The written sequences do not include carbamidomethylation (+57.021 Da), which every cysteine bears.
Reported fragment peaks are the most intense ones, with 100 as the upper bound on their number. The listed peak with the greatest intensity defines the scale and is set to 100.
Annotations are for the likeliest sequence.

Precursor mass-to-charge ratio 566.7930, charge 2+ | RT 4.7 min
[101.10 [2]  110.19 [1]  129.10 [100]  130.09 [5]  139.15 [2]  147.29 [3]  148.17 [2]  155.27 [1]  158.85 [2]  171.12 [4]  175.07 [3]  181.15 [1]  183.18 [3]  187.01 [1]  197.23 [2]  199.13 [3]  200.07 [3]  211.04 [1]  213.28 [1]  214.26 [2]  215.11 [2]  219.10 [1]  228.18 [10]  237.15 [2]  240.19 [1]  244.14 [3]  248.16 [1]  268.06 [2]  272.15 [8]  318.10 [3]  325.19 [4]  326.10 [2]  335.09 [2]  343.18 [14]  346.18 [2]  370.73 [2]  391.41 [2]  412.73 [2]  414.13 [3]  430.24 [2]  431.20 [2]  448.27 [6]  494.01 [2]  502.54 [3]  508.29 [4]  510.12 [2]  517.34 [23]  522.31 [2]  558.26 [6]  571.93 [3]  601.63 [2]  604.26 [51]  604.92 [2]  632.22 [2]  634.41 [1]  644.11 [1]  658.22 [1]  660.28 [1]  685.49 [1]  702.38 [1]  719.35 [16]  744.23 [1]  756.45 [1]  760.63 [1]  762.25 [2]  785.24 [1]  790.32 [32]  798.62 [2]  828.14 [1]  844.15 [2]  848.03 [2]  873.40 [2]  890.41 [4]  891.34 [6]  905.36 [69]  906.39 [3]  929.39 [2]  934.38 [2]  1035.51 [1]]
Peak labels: 905.36 is y8, 604.26 is y5, 790.32 is y7, 517.34 is y9^2, 719.35 is y6, 343.18 is b3, 228.18 is b2, 448.27 is y3, 325.19 is b3-H2O, 318.10 is y2-NH3, 175.07 is y1, 906.39 is y8+i, 414.13 is b4, 430.24 is y3-H2O
Suggested sequence: VKDADGVLCR
Estimated confidence: near certain
Bond coverage: 7 of 9
Observed mass: 1131.571 Da
Residues the ladder does not order: G6-V7, L8-C9

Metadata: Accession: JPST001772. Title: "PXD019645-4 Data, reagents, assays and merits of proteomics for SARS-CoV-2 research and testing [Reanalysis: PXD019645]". Protein digestion was performed with trypsin. Data were collected on Orbitrap Fusion Lumos. MS2 resolution: low (0.5 m/z tolerance).